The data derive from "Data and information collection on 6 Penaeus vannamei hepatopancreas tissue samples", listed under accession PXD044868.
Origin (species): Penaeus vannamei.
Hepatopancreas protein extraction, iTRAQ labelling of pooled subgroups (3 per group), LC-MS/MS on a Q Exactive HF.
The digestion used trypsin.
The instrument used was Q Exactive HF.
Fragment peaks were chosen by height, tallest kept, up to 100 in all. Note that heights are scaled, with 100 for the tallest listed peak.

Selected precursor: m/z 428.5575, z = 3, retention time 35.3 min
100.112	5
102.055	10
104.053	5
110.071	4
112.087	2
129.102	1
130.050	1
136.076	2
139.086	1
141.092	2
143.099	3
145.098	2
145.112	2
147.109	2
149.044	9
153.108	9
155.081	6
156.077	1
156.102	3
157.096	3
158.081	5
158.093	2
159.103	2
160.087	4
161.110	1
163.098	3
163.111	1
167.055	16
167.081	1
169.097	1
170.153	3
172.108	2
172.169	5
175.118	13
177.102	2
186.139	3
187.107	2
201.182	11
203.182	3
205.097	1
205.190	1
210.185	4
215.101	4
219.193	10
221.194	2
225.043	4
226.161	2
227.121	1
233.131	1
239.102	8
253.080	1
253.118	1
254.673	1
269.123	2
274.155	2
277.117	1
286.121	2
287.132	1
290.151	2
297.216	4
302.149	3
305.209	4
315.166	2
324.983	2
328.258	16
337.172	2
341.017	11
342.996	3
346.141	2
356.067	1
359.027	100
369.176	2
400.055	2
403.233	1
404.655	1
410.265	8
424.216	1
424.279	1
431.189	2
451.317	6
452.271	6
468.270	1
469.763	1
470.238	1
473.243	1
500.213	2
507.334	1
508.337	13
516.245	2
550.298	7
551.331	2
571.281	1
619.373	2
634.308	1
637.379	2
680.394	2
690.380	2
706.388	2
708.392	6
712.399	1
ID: VDMPGFEGK[+304.2054] (0.65)
Fragment matches: 102.055 = immonium E, 104.053 = immonium M, 187.107 = a2, 215.101 = b2, 226.161 = y1(2+), 254.673 = y2(2+), 305.209 = whole tag, 346.141 = b3, 451.317 = y1, 469.763 = y6(2+), 500.213 = b5, 508.337 = y2, 619.373 = y3-H2O, 637.379 = y3